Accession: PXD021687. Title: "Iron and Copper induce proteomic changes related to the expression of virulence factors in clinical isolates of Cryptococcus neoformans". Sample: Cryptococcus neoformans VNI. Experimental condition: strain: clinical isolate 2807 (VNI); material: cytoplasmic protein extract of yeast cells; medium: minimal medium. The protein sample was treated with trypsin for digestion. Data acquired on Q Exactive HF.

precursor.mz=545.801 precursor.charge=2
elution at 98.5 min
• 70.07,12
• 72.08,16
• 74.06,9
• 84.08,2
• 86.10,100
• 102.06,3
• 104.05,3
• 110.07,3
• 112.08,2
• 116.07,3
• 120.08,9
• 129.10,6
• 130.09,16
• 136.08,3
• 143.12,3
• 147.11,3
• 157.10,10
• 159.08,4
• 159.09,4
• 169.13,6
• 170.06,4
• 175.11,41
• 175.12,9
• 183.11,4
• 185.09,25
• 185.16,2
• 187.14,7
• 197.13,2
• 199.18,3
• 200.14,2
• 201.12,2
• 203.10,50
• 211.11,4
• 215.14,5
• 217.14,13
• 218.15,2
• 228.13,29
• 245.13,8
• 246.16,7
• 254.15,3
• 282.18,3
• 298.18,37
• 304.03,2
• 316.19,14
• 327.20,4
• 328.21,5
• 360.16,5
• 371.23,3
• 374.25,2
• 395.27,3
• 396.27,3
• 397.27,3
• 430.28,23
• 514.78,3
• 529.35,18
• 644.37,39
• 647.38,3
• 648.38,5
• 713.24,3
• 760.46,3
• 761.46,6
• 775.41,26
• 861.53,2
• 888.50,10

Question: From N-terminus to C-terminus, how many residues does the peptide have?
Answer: Its length is 10 residues.

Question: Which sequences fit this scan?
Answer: TTLMDVLAAR
Posterior probability: 99%

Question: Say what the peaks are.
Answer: 175.12 -> y1, 246.16 -> y2, 430.28 -> y4, 529.35 -> y5, 644.37 -> y6, 775.41 -> y7, 888.50 -> y8, 203.10 -> b2, 316.19 -> b3, 185.09 -> b2-H2O, 298.18 -> b3-H2O, 74.06 -> a1, 175.11 -> a2, 187.14 -> int(TL-CO), 197.13 -> int(TL-H2O), 215.14 -> int(TL), 217.14 -> int(LM-CO), 245.13 -> int(LM), 360.16 -> int(LMD), 72.08 -> Imm-V, 86.10 -> Imm-L/I, 104.05 -> Imm-M